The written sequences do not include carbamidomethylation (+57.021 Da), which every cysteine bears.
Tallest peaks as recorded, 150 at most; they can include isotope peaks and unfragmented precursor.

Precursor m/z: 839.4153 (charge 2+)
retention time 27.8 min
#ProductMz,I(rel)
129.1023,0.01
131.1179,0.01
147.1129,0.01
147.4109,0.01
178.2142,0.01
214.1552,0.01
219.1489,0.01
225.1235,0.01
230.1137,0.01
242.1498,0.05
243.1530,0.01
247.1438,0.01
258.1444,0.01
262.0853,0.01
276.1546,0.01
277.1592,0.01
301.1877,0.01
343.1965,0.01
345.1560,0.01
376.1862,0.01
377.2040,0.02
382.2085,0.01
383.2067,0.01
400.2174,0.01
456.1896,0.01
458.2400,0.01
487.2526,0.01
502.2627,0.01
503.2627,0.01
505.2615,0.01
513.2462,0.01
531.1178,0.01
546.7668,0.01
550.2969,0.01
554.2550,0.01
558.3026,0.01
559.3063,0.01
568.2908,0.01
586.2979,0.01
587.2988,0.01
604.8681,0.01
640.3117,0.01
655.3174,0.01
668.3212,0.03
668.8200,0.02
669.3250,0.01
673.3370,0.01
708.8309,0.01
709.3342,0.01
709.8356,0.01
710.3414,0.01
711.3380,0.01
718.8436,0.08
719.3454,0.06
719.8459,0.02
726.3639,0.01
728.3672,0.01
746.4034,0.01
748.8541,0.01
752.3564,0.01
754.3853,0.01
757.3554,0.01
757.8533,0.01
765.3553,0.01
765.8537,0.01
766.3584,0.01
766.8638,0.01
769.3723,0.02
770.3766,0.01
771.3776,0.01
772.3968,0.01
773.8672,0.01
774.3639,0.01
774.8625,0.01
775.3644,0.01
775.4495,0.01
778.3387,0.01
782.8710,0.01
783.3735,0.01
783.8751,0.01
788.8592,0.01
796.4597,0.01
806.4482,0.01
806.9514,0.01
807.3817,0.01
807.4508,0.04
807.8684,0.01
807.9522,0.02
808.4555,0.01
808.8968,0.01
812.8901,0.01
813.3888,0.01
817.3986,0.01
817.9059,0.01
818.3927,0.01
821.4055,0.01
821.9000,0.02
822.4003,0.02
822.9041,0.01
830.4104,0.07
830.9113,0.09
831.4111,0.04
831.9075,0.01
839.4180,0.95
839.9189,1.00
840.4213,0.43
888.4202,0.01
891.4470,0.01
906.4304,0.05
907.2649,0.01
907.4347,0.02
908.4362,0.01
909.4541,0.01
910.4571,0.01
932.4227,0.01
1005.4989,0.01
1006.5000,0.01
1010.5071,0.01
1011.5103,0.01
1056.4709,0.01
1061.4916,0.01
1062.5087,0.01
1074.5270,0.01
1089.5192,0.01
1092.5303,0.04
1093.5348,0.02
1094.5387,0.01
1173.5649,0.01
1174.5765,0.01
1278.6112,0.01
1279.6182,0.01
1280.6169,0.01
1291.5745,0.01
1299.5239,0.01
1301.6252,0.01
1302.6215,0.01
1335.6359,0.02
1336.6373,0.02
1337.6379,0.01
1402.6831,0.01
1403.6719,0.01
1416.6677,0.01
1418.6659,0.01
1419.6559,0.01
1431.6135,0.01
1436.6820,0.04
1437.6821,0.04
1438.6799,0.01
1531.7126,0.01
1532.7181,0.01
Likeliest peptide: LQTGWSVHTYQTEK (almost certain)
Observed mass: 1676.816 Da | Order not fixed by the main ion series: none
Assignments: 129.1023 is y1-H2O, 147.1129 is y1, 214.1552 is a2, 225.1235 is b2-NH3, 230.1137 is internal QT, 242.1498 is b2, 243.1530 is b2 13C, 258.1444 is y2-H2O, 276.1546 is y2, 277.1592 is y2 13C, 343.1965 is b3, 345.1560 is internal TGW, 377.2040 is y3, 382.2085 is b4-H2O, 400.2174 is b4, 487.2526 is y4-H2O, 505.2615 is y4, 546.7668 is y9(2+), 558.3026 is a5, 559.3063 is a5 13C, 568.2908 is b5-H2O, 586.2979 is b5, 587.2988 is b5 13C, 655.3174 is b6-H2O, 668.3212 is y5, 669.3250 is y5 13C, 673.3370 is b6, 709.8356 is y12-H2O(2+), 710.3414 is y12-H2O(2+) 13C, 718.8436 is y12(2+), 719.3454 is y12(2+) 13C, 719.8459 is y12(2+) 13C2, 754.3853 is b7-H2O, 757.3554 is b13-H2O(2+), 757.8533 is b13-H2O(2+) 13C, 766.3584 is b13(2+), 766.8638 is b13(2+) 13C, 769.3723 is y6, 770.3766 is y6 13C, 771.3776 is y6 13C2, 772.3968 is b7, 773.8672 is y13-H2O(2+), 774.3639 is y13-NH3(2+), 774.8625 is y13-NH3(2+) 13C, 775.3644 is y13-NH3(2+) 13C2, 782.8710 is y13(2+), 783.3735 is y13(2+) 13C, 783.8751 is y13(2+) 13C2, 830.4104 is parent-H2O(2+), 830.9113 is parent-NH3(2+), 831.4111 is parent-NH3(2+) 13C, 831.9075 is parent-NH3(2+) 13C2, 839.4180 is parent(2+), 839.9189 is parent(2+) 13C, 840.4213 is parent(2+) 13C2, 888.4202 is y7-H2O, 891.4470 is b8-H2O, 906.4304 is y7, 907.4347 is y7 13C, 908.4362 is y7 13C2, 909.4541 is b8, 910.4571 is b8 13C, 1005.4989 is y8, 1006.5000 is y8 13C, 1010.5071 is b9, 1011.5103 is b9 13C, 1074.5270 is y9-H2O, 1092.5303 is y9, 1093.5348 is y9 13C, 1094.5387 is y9 13C2, 1173.5649 is b10, 1174.5765 is b10 13C, 1278.6112 is y10, 1279.6182 is y10 13C, 1280.6169 is y10 13C2, 1301.6252 is b11, 1302.6215 is b11 13C, 1335.6359 is y11, 1336.6373 is y11 13C, 1337.6379 is y11 13C2, 1402.6831 is b12, 1418.6659 is y12-H2O, 1436.6820 is y12, 1437.6821 is y12 13C, 1438.6799 is y12 13C2, 1531.7126 is b13, 1532.7181 is b13 13C

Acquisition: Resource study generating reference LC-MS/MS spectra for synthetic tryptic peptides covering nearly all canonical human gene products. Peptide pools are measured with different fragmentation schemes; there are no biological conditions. Sample details: run type: standard. Fragmented using HCD. Material: synthetic peptides.